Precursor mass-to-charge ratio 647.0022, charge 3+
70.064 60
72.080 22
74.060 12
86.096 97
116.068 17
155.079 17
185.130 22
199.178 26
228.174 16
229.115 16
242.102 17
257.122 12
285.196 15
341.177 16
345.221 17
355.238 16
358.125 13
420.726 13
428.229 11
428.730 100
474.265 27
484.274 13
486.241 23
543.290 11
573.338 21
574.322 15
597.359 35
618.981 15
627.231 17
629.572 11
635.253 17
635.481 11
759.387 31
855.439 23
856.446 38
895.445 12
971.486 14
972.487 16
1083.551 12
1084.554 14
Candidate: LLGEAIEEIDPGEVEAVR
Reliability: secure, 99%
Lower-ranked matches: none close
PTMs: none; Bonds covered: 9 of 17; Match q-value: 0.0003; Protein: Phosphonate ABC transporter permease (phnD2, I3R6I4); Protein positions: 161-178; Taxon: Haloferax mediterranei
Annotated peaks: 345.221: y3+, 474.265: y4+, 573.338: y5+, 759.387: y7+, 856.446: y8+, 428.730: y8++, 971.486: y9+, 486.241: y9++, 1084.554: y10+, 484.274: b5+, 597.359: b6+, 855.439: b8+, 1083.551: b10+, 199.178: a2+, 229.115: int ID, 70.064: imm. P, 72.080: imm. V, 86.096: imm. L/I, 972.487: y9+ 13C

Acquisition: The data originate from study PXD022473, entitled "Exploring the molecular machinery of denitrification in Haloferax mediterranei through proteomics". Organism of origin: Haloferax mediterranei ATCC 33500. The proteins had been digested by trypsin. Fragmentation was done with CID.